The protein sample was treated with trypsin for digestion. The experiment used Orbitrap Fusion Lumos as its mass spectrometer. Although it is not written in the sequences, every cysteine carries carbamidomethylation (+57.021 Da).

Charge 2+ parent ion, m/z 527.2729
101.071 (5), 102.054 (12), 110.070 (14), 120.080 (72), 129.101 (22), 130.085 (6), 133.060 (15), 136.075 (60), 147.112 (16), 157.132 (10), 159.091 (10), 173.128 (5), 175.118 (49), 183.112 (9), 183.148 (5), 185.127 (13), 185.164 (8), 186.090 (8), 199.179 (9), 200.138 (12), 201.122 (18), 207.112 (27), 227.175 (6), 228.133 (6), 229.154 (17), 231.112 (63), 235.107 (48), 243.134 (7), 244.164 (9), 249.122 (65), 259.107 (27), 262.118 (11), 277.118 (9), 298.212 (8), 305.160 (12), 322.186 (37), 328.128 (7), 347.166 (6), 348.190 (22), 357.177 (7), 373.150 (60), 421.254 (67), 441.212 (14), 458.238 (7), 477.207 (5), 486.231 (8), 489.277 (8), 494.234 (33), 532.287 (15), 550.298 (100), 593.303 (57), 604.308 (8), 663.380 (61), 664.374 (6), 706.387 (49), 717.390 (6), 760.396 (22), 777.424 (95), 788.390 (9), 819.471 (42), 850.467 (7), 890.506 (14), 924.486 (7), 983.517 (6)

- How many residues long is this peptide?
  A total of 8 residues.

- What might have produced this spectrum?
  EFNLEVFR
Posterior probability: 99%

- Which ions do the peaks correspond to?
  175.12 y1+; 322.19 y2+; 421.25 y3+; 550.30 y4+; 663.38 y5+; 777.42 y6+; 924.49 y7+; 277.12 b2+; 305.16 y2-NH3+; 532.29 y4-H2O+; 760.40 y6-NH3+; 259.11 b2-H2O+; 373.15 b3-H2O+; 486.23 b4-H2O+; 102.05 a1+; 249.12 a2+; 200.14 int(NL-CO); 228.13 int(NL); 243.13 int(LE); 262.12 int(FN); 357.18 int(NLE); 120.08 Imm-F